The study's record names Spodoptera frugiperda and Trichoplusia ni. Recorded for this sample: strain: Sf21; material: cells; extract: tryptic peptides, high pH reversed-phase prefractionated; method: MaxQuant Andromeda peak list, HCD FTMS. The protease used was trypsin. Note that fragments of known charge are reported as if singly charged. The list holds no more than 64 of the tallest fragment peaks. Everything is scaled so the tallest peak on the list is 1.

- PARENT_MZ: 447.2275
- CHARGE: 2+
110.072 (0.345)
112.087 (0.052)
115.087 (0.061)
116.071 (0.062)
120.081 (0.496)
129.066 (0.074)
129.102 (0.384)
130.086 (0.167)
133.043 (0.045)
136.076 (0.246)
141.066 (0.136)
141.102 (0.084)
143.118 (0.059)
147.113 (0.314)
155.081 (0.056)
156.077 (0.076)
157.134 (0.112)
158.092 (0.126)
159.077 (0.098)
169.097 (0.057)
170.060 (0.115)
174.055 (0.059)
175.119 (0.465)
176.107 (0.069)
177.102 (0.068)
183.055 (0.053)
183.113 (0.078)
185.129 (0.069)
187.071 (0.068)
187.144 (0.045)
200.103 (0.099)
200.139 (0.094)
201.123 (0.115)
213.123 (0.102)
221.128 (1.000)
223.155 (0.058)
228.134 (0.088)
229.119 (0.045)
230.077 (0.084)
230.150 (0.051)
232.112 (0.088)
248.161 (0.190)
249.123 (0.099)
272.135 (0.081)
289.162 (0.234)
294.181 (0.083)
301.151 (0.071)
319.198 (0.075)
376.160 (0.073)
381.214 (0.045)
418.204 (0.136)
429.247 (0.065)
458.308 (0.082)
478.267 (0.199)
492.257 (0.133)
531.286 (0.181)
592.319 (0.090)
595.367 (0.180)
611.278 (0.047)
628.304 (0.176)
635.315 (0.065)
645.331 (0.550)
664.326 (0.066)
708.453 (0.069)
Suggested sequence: TFNIENR
Match confidence: near certain
Close rivals: none
PTMs: none
Formula: C38H60N12O13
Calculated monoisotopic mass: 892.4403 Da
Precursor error: +0.2 ppm
Intensity explained: 40%
Backbone bonds with an ion: 5 of 6
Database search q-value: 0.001
Ions assigned: 221.13: a2, 645.33: y5, 120.08: imm F, 175.12: y1, 289.16: y2, 531.29: y4, 628.30: y5-NH3, 418.20: y3, 158.09: y1-NH3, 249.12: b2, 272.14: y2-NH3, 112.09: imm R-NH3